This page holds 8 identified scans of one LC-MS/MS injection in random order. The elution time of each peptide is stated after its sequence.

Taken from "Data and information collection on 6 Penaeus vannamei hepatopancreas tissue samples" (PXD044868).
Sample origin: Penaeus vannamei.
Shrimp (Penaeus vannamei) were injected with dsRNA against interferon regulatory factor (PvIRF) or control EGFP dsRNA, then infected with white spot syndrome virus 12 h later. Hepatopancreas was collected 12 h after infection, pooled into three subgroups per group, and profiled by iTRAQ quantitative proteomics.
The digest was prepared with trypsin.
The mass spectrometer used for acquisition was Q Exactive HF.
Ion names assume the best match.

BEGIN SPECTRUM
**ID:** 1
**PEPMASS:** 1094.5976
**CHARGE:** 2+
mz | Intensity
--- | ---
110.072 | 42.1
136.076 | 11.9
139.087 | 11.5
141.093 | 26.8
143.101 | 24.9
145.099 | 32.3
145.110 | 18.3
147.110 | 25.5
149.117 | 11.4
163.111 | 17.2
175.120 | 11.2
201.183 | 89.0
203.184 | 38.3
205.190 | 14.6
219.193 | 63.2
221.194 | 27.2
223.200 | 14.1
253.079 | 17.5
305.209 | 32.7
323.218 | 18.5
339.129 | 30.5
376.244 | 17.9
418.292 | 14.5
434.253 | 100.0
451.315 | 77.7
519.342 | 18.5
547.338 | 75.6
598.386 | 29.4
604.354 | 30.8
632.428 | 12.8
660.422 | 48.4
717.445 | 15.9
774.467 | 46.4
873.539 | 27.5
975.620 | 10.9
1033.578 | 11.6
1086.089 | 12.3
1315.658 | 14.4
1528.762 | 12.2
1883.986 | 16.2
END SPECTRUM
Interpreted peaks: b1 434.253 | y1 451.315 | a2 519.342 | b2 547.338 | y2 598.386 | a3 632.428 | b3 660.422 | b4 774.467 | b5 873.539 | b6 1033.578 | parent-NH3++ 1086.089 | y8 1315.658 | y10 1528.762
Matches:
1) [iTRAQ8plex]-ELINVC[Carbamidomethyl]NENSLFK[iTRAQ8plex]: firm, 99%
Eluted at 46.2 min

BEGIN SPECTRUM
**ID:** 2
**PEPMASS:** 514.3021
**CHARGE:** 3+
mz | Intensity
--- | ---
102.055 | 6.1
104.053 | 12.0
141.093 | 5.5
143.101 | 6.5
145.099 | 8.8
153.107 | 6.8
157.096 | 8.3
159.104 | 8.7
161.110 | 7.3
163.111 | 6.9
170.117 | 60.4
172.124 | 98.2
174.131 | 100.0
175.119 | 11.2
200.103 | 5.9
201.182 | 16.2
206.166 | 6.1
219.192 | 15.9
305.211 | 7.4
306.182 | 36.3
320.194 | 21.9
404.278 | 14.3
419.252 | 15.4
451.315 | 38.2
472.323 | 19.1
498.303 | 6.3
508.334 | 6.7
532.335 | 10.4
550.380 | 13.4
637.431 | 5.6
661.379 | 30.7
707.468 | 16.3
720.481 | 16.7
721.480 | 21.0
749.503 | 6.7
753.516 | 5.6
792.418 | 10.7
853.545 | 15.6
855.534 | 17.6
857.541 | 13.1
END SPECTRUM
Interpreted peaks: imm(E) 102.055 | imm(M) 104.053 | cleaved tag 305.211 | b1 419.252 | y1 451.315 | b2 532.335 | y2 550.380 | b3 661.379 | b4 792.418
Matches:
1) [iTRAQ8plex]-NLEMAQVK[iTRAQ8plex]: firm, 99%
Eluted at 31.5 min

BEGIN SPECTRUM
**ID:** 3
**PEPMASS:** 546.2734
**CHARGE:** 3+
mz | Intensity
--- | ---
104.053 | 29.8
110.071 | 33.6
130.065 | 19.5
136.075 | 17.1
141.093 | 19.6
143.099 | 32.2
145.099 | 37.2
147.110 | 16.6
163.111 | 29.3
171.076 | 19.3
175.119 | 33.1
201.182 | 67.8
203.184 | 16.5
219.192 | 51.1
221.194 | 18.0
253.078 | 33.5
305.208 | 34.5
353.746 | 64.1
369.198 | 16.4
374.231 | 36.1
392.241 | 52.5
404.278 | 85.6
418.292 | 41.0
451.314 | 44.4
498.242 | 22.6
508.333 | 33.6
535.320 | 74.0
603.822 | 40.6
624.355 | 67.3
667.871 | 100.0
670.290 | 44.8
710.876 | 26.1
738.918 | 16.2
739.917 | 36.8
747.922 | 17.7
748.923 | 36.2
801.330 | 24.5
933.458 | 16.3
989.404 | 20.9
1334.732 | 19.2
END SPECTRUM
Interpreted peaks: imm(M) 104.053 | imm(H) 110.071 | y1 175.119 | y3 369.198 | b1 404.278 | y4 498.242 | b2 535.320 | y6 670.290 | y7 801.330 | y9 989.404
Matches:
1) [iTRAQ8plex]-VMISTMGDEHGR: firm, 99%
Eluted at 31.0 min

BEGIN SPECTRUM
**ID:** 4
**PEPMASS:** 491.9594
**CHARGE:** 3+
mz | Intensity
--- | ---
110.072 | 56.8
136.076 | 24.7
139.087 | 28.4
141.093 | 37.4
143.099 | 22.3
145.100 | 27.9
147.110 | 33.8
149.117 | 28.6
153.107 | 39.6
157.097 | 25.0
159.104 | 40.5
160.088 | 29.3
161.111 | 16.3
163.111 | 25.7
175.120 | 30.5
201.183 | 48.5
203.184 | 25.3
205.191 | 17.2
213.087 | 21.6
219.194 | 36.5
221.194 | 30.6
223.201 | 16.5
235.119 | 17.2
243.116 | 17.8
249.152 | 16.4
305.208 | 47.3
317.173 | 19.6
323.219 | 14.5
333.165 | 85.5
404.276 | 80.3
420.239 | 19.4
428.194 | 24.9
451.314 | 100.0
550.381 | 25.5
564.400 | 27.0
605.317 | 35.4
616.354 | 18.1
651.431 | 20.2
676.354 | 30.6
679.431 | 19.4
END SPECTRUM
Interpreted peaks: imm(H) 110.072 | b1 420.239 | y1 451.314 | y2 564.400 | b3 605.317 | b4 676.354
Matches:
1) [iTRAQ8plex]-DANAPHLK[iTRAQ8plex]: firm, 99%
Eluted at 22.1 min

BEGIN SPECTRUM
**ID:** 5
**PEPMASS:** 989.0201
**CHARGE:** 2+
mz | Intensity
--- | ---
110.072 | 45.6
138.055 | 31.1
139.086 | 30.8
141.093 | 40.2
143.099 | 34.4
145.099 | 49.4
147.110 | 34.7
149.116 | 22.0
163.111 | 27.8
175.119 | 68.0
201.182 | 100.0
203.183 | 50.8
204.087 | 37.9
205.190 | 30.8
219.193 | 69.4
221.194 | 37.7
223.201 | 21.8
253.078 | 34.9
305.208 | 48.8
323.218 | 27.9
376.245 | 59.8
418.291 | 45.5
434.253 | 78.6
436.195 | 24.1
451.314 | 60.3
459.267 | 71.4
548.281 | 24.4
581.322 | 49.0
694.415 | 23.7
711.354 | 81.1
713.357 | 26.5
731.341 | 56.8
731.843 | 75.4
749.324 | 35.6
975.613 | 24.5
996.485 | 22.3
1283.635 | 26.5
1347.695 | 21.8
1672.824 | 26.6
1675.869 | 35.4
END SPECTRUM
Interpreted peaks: imm(H) 110.072 | y1 175.119 | b1 434.253 | y4 459.267 | b2 581.322 | y6 711.354 | y9 996.485 | y12 1283.635
Matches:
1) [iTRAQ8plex]-EFISSIGLDHDANVR: firm, 99%
Eluted at 41.8 min

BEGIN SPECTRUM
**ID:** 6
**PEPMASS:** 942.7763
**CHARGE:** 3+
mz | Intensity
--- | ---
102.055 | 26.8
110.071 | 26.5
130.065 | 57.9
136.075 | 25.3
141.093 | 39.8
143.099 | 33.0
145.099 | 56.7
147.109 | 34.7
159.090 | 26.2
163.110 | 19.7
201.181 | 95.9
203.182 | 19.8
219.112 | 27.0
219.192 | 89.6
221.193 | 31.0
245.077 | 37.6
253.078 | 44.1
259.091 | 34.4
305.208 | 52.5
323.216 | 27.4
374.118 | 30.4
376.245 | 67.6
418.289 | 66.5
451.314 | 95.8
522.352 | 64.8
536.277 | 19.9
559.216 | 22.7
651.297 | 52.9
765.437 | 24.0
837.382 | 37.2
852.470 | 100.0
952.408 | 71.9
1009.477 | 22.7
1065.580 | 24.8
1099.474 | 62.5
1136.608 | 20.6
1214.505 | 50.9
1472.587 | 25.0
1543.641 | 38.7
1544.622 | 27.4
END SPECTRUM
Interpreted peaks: imm(E) 102.055 | imm(W) 159.090 | internal AF 219.112 | internal DE 245.077 | internal EE 259.091 | internal DEE 374.118 | b1 376.245 | y1 451.314 | y2 522.352 | b2 536.277 | b3 651.297 | y4 765.437 | b4 837.382 | y5 852.470 | b5 952.408 | y7 1065.580 | b6 1099.474 | y8 1136.608 | b7 1214.505 | b9 1472.587
Matches:
1) [iTRAQ8plex]-AC[Carbamidomethyl]DWDFDEEAFANVSNEAK[iTRAQ8plex]: firm, 99%
Eluted at 50.2 min

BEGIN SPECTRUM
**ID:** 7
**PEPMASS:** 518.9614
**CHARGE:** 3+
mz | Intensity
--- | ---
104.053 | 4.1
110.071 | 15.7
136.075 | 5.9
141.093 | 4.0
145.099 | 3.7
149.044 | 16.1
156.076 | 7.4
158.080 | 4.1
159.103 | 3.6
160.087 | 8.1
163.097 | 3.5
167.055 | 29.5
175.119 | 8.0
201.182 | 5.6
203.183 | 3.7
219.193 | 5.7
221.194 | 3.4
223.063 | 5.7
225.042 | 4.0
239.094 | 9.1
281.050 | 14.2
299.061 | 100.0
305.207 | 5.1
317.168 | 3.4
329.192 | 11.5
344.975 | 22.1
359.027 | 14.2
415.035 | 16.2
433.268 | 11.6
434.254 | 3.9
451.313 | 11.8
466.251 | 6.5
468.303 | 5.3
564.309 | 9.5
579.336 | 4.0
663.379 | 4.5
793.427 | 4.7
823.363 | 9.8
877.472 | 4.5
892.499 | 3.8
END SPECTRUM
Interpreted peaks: imm(M) 104.053 | imm(H) 110.071 | y1 175.119 | y3 329.192 | b1 433.268 | y4 466.251 | b2 564.309 | y5 579.336 | b3 663.379 | y7 793.427 | b5 877.472 | y8 892.499
Matches:
1) [iTRAQ8plex]-QMVVDVLHPGR: firm, 99%
Eluted at 40.4 min

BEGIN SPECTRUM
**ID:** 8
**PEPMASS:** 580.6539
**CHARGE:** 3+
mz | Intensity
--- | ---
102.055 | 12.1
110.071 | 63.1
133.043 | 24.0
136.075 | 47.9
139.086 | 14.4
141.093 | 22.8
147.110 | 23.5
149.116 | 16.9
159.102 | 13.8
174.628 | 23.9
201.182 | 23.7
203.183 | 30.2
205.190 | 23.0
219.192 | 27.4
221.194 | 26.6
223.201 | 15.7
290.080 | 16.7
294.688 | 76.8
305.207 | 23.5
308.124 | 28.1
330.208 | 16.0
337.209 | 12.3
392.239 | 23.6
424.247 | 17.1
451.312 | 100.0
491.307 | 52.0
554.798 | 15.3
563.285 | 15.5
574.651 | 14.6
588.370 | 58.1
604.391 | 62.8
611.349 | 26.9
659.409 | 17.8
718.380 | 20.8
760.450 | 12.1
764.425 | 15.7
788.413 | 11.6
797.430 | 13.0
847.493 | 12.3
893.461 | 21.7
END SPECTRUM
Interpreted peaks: imm(E) 102.055 | imm(H) 110.071 | imm(C(cam)) 133.043 | y2++ 294.688 | cleaved tag 305.207 | y3++ 330.208 | b1 392.239 | y5++ 424.247 | y1 451.312 | b2 491.307 | parent-H2O+++ 574.651 | y2 588.370 | b3 604.391 | y3 659.409 | y4 760.450 | b4 764.425 | y5 847.493 | b5 893.461
Matches:
1) [iTRAQ8plex]-SVIC[Carbamidomethyl]ESTAHK[iTRAQ8plex]: firm, 99%
Eluted at 23.9 min